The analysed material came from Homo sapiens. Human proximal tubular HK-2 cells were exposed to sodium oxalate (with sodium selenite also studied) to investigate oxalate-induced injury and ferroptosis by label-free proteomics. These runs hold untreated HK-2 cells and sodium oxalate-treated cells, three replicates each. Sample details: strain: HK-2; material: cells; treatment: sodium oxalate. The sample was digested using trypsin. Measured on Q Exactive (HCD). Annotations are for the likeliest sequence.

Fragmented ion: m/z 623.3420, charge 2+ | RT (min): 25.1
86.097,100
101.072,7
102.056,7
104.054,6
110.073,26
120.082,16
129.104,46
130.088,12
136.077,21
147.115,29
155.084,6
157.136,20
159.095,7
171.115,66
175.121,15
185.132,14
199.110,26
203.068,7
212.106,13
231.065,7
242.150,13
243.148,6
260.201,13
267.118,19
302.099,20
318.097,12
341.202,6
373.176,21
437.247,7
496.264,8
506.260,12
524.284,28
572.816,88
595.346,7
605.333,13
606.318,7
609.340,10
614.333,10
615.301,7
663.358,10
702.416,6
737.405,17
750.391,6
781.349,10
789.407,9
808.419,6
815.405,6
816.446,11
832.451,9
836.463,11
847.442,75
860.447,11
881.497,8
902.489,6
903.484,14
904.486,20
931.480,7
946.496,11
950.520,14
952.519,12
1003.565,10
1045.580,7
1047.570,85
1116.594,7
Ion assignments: 175.121 y1, 496.264 y4, 609.340 y5, 737.405 y6, 836.463 y7, 950.520 y8, 1047.570 y9, 524.284 y9++, 572.816 y10++, 199.110 b2, 171.115 a2, 614.333 parent-H2O++, 212.106 int PN, 242.150 int QL, 86.097 L/I immonium, 101.072 Q immonium, 136.077 Y immonium
Best match: TPPNVQLTGYR (99%)
PTMs: none
Chemical formula: C55H88N16O17
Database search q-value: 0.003
Taxon: Homo sapiens
Measured neutral mass: 1244.669 Da